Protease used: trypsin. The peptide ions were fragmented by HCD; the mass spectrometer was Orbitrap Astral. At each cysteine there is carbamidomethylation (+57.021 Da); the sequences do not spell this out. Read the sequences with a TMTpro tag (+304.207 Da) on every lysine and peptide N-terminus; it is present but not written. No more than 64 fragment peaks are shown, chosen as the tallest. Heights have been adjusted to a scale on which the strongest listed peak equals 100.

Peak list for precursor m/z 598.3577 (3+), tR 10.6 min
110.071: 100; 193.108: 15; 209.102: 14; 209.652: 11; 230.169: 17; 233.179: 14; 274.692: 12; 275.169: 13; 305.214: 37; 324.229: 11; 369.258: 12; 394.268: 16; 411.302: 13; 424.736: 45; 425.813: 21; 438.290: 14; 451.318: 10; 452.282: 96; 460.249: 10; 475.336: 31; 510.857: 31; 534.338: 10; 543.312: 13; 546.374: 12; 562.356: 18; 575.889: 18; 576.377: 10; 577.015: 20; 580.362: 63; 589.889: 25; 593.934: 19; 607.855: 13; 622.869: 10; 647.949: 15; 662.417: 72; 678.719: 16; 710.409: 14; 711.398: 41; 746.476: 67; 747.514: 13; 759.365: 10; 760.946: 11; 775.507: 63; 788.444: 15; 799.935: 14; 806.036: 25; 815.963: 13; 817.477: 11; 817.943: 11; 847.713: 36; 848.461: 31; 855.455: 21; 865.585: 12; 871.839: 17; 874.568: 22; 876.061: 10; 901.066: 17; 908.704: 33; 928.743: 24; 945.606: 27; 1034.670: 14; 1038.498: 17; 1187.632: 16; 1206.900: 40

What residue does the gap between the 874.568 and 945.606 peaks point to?
Spacing 71.038 -> alanine (A), residue mass 71.037.

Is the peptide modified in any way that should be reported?
Negative.

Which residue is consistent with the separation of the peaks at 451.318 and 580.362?
The residue mass of glutamate (E) is 129.043, which matches the gap of 129.044.

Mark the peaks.
110.071 [imm(H)] | 452.282 [b1] | 662.417 [b3] | 580.362 [y2] | 775.507 [b4] | 424.736 [y4(2+)] | 711.398 [y3] | 305.214 [intact tag] | 848.461 [y4] | 945.606 [b6] | 874.568 [b5] | 562.356 [y2-H2O] | 324.229 [internal-PLL] | 460.249 [y5(2+)] | 622.869 [y8(2+)] | 451.318 [y1]

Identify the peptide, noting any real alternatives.
FPLLVAHMEK
Assignment confidence: 99%

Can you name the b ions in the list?
b1, b3, b4, b5 and b6.